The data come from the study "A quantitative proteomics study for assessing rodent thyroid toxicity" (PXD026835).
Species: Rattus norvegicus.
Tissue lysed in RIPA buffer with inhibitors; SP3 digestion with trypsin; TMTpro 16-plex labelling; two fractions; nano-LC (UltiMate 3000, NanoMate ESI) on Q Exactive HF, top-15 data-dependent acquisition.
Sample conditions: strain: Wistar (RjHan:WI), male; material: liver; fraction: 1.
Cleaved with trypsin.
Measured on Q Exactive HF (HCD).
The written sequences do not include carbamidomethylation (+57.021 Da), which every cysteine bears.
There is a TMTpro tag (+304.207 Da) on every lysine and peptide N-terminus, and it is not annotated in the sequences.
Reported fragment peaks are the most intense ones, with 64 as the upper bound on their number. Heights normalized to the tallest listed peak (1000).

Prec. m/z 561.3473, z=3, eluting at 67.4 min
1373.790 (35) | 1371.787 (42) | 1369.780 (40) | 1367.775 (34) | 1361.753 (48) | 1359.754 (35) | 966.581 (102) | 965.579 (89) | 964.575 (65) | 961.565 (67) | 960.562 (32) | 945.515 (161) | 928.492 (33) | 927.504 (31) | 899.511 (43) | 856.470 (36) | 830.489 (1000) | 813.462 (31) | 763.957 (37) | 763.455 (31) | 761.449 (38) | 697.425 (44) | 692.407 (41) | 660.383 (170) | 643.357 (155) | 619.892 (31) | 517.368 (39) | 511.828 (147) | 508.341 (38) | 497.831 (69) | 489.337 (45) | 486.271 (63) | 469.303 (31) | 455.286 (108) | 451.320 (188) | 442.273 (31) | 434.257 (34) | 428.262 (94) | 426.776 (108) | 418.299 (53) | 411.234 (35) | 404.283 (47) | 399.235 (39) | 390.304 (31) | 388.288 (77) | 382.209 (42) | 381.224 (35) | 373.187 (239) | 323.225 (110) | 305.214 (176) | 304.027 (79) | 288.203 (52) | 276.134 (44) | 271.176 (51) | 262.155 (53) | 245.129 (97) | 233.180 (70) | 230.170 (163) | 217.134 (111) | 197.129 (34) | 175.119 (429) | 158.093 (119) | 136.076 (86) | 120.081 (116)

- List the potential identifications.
  KN[+0.9840]GIPFQLR (very high)

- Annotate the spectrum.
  {"830.489": "y7", "175.119": "y1", "373.187": "internal-PFQ", "305.214": "cleaved tag", "660.383": "y5", "945.515": "y8", "643.357": "y5-17", "511.828": "b4(2+)", "158.093": "y1-17", "120.081": "immonium F", "217.134": "internal-PF-28", "426.776": "b2(2+)", "455.286": "b3(2+)", "245.129": "internal-PF", "486.271": "internal-IPFQ", "288.203": "y2", "271.176": "y2-17", "276.134": "internal-FQ", "399.235": "y3-17", "928.492": "y8-17", "813.462": "y7-17"}

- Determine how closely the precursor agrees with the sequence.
  A theoretical m/z of 561.3464 puts the error at +1.7 ppm.